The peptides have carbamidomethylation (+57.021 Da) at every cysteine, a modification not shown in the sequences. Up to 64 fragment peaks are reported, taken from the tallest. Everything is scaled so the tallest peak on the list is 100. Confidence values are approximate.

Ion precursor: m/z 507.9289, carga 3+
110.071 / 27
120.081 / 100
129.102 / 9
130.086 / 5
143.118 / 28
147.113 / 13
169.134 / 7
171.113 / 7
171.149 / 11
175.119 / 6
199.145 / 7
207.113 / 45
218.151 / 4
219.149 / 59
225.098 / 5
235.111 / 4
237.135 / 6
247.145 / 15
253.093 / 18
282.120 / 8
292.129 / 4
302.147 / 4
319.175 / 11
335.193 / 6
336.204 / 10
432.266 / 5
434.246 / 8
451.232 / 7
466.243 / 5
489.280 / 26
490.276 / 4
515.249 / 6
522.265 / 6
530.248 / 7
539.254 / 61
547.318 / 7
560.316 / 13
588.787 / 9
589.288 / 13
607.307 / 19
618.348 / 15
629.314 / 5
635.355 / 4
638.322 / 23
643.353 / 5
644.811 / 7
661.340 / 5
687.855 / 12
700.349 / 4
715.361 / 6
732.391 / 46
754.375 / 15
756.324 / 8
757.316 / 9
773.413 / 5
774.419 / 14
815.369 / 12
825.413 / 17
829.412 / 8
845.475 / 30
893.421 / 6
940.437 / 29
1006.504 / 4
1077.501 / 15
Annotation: {"y1 +K": 147.113, "y3 +ST": 335.193, "y6 +GSQ": 607.307, "y7 +F": 754.375, "y8 +A": 825.413, "y9 +D": 940.437, "y10 +H": 1077.501, "y10++": 539.254, "y11++ +V": 588.787, "y12++ +V": 638.322, "y13++ +V": 687.855, "b2 +FV": 247.145, "y1-H2O": 129.102, "y1-NH3": 130.086, "y6-H2O": 589.288, "y10-H2O++": 530.248, "y12-H2O++": 629.314, "a2": 219.149, "int(VV-CO)": 171.149, "int(VV)": 199.145, "int(HD-CO)": 225.098, "int(VH)": 237.135, "int(HD)": 253.093, "int(FGS)": 292.129, "int(VVH)": 336.204, "int(VVHD)": 451.232, "Imm-H": 110.071, "Imm-F": 120.081}
First choice: FVVVHDAFGSQSTK
Confidence: 99%
Elemental formula: C69H104N18O21 | Explained intensity: 57% | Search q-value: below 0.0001 | Protein match: Eukaryotic translation initiation factor 3 subunit I (TGME49_289830, A0A125YIM1) | Location: 111-124 | Organism: Toxoplasma gondii | Order not shown by the fragments: G9-Q11, S12-T13

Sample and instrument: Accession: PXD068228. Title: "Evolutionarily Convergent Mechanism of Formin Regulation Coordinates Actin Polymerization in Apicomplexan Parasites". Sample organism: Toxoplasma gondii ME49. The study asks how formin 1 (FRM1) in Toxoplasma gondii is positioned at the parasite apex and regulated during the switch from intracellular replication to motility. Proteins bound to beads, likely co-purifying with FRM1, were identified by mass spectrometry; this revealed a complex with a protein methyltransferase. Experimental condition: strain: ME49; extract: in-gel tryptic digest. The peptides result from digestion with trypsin. The instrument in this experiment was Orbitrap Eclipse.